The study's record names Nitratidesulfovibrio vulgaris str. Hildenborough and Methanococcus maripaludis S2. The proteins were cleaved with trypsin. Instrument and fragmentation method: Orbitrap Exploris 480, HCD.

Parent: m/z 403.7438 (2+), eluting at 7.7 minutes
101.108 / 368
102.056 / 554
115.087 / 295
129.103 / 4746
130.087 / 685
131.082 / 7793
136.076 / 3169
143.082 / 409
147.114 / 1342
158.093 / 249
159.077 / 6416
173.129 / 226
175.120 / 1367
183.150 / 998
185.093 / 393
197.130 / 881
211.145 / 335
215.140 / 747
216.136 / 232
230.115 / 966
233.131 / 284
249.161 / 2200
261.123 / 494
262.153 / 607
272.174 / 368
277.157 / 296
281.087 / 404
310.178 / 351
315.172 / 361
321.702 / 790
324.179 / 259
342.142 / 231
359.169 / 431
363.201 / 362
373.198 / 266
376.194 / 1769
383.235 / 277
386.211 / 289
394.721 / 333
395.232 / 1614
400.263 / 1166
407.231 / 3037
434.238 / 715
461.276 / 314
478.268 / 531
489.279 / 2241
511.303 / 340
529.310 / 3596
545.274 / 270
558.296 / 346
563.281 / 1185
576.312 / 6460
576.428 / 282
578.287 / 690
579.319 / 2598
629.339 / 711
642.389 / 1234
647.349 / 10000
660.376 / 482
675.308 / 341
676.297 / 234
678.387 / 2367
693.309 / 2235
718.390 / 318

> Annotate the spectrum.
129.103 is y_1-H2O+, 136.076 is immonium Y, 407.231 is y_3+, 579.319 is y_5+, 678.387 is y_6+, 249.161 is b_5++, 395.232 is precursor-NH3++, 147.114 is y_1+, 400.263 is b_4+, 130.087 is y_1-NH3+, 478.268 is y_4+, 660.376 is b_6+, 101.108 is a_1+, 310.178 is y_2+, 211.145 is b_2-NH3+, 383.235 is b_4-NH3+

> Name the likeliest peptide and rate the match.
KVTAPYK
How sure: very high

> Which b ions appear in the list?
b4, b5 and b6.

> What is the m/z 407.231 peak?
m/z 407.231: y_3+, the last 3 residues (PYK), charge 1+.

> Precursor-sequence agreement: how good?
Error +4.0 ppm vs. calculated m/z 403.7422.